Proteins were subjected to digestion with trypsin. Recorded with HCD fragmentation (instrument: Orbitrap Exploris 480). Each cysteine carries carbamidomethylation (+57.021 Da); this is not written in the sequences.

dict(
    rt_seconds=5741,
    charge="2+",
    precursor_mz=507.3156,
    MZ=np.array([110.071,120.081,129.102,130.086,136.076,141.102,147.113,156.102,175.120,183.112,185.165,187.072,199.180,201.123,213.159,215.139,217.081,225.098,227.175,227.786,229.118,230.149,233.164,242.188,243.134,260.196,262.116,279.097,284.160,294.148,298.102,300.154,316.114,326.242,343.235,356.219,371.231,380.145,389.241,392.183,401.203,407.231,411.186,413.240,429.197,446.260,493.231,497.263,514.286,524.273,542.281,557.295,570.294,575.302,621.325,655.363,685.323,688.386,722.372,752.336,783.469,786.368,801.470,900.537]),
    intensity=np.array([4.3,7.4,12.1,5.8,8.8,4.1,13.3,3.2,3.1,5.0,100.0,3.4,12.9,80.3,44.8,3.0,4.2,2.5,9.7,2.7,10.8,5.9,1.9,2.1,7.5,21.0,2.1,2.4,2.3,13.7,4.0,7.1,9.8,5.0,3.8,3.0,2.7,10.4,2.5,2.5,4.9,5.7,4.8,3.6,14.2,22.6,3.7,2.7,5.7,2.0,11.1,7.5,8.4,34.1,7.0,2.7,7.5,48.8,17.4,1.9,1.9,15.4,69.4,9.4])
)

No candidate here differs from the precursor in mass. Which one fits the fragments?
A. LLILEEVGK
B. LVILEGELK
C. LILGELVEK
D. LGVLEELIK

Chosen: B (LVILEGELK). Matched fragment ions of the b and y series: 3 for A, 10 for B, 3 for C and 3 for D.

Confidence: 0.99
Peaks accounted for: 147.11 y1, 260.20 y2, 389.24 y3, 446.26 y4, 575.30 y5, 688.39 y6, 801.47 y7, 900.54 y8, 213.16 b2, 326.24 b3, 129.10 y1-H2O, 130.09 y1-NH3, 242.19 y2-H2O, 371.23 y3-H2O, 557.30 y5-H2O, 185.17 a2, 187.07 internal EG, 199.18 internal IL-CO, 215.14 internal LE-CO, 227.18 internal IL, 243.13 internal LE, 298.10 internal EGE-H2O, 300.15 internal LEG, 316.11 internal EGE, 356.22 internal ILE, 413.24 internal ILEG, 429.20 internal LEGE